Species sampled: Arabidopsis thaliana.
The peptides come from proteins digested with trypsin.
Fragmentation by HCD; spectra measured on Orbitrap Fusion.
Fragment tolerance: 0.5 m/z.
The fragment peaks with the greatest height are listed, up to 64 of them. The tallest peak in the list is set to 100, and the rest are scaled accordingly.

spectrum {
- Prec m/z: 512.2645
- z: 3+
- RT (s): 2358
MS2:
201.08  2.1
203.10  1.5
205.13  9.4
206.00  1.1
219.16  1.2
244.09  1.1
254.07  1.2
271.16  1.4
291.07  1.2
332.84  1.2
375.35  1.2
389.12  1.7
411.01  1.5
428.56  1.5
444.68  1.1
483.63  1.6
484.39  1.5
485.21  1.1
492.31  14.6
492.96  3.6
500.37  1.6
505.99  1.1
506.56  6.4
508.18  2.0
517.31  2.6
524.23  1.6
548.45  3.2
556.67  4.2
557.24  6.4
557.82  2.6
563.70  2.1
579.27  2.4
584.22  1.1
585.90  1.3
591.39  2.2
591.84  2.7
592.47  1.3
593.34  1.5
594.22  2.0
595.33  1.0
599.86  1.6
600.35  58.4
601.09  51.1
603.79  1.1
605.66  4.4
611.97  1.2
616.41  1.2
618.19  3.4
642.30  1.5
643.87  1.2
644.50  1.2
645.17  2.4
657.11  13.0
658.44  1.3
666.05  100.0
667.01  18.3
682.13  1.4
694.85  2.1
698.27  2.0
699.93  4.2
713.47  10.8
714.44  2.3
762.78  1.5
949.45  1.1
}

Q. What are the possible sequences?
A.
* GFMSENRPVQTLR [99%]

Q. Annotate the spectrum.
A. 517.31 (y4), 713.47 (y6), 492.31 (y8++), 600.35 (y10++), 666.05 (y11++), 205.13 (b2), 591.39 (y10-H2O++), 657.11 (y11-H2O++), 506.56 (parent-H2O+++), 714.44 (y6 isotope)

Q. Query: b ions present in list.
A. b2.

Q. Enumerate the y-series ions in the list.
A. y4, y6, y8, y10 and y11.